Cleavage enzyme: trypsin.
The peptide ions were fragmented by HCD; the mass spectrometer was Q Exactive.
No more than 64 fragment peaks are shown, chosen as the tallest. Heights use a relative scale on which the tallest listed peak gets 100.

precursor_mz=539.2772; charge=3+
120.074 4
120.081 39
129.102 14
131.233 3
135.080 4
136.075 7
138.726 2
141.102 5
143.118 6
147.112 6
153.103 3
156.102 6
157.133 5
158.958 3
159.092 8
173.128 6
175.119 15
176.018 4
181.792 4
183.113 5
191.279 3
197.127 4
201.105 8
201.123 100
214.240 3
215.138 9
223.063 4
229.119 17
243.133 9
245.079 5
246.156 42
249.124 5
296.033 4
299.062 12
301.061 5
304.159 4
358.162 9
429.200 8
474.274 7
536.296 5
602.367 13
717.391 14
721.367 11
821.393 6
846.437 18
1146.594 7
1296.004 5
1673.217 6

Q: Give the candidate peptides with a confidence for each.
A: {"DILEDAIEDKLDAR": "99%"}

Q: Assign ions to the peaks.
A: y1 175.119; a2 201.123; internal-LE-CO 215.138; b2 229.119; internal-LE 243.133; internal-ED 245.079; y2 246.156; internal-LED 358.162; internal-LEDA 429.200; y4 474.274; y5 602.367; y6 717.391; b13^2+ 721.367; y7 846.437

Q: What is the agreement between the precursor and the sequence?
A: Error -0.2 ppm vs. calculated m/z 539.2773.